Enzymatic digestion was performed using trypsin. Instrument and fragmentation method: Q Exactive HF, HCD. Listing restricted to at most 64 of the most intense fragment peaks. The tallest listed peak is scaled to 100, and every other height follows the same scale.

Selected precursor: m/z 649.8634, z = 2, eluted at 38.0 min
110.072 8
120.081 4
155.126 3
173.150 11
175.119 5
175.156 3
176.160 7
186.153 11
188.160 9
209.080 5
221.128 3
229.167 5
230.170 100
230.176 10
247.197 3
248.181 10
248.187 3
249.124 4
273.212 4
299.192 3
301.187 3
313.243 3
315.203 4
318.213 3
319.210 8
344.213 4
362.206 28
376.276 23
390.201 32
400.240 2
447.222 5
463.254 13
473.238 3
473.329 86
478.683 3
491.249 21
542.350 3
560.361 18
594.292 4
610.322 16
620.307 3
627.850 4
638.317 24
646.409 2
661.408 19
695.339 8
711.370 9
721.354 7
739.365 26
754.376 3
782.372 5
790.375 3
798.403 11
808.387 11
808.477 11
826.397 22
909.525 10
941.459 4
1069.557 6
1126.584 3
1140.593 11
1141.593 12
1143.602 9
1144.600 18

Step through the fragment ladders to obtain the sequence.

The precursor appears at m/z 649.8634 with charge 2+; its neutral mass is 1297.712 Da.

We read the y series from the C-terminus, starting from water plus a proton (19.018):
y1 376.276: +357.258 = K(+229.16)
y2 473.329: +97.053 = P
y3 560.361: +87.032 = S
y4 661.408: +101.047 = T
y5 808.477: +147.069 = F
y6 909.525: +101.048 = T
Gap from the last y ion to MH+: 389.19 = C(+57.02) with the terminal +229.16

The b ladder begins at 1.007 (a proton) and is read from the N-terminus:
b1 390.201: +389.194 = C(+57.02) with the terminal +229.16
b2 491.249: +101.048 = T
b3 638.317: +147.068 = F
b4 739.365: +101.048 = T
b5 826.397: +87.032 = S
Interval from the last b ion to the full peptide (MH+ less H2O): 454.31 = a gap consistent with K(+229.16) + P

The assignment is [TMT6plex]-C[Carbamidomethyl]TFTSPK[TMT6plex], and calculation gives its mass as 1297.711 Da.

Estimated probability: 99%
Identified fragments: imm F = 120.081 | internal-TF-CO = 221.128 | cleaved tag = 230.170 | internal-TF = 249.124 | a1+ = 362.206 | y1+ = 376.276 | b1+ = 390.201 | a2+ = 463.254 | b2-H2O+ = 473.238 | y2+ = 473.329 | b2+ = 491.249 | y3-H2O+ = 542.350 | y3+ = 560.361 | a3+ = 610.322 | b3-H2O+ = 620.307 | b3+ = 638.317 | y4+ = 661.408 | a4+ = 711.370 | b4-H2O+ = 721.354 | b4+ = 739.365 | a5+ = 798.403 | b5-H2O+ = 808.387 | y5+ = 808.477 | b5+ = 826.397 | y6+ = 909.525